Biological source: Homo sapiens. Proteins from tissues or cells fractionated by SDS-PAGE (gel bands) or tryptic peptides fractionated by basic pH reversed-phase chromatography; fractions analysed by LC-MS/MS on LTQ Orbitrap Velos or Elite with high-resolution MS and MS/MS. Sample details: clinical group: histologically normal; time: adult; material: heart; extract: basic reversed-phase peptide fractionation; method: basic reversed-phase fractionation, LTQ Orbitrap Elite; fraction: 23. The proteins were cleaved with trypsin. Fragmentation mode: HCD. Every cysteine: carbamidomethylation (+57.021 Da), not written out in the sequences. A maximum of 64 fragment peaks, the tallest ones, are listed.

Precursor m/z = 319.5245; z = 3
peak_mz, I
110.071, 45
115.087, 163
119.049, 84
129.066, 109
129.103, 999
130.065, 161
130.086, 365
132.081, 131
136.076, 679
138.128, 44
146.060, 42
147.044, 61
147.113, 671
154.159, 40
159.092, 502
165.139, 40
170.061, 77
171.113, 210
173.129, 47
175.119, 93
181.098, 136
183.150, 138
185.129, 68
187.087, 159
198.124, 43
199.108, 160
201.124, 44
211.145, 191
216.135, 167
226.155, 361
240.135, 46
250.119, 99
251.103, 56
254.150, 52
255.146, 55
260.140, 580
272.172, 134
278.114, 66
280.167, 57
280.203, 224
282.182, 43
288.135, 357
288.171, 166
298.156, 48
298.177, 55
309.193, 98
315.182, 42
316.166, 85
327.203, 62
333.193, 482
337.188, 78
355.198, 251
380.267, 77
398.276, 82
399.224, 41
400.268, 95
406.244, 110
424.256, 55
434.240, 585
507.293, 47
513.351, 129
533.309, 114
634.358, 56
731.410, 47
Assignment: PKPTVTWK [confident]
PTMs: none
Elemental formula: C46H73N11O11
Calculated monoisotopic mass: 955.5491 Da
Bonds covered: 6 of 7
Protein: Titin (TTN, Q8WZ42)
Order taken from the database: P1-K2
Explained peaks:
147.113: y1
333.193: y2
434.240: y3
533.309: y4
634.358: y5
731.410: y6
226.155: b2
424.256: b4
129.103: y1-H2O
130.086: y1-NH3
315.182: y2-H2O
316.166: y2-NH3
406.244: b4-H2O
280.167: internal PTV-H2O
298.177: internal PTV
309.193: internal KPT-H2O
327.203: internal KPT
399.224: internal PTVT
159.092: immonium W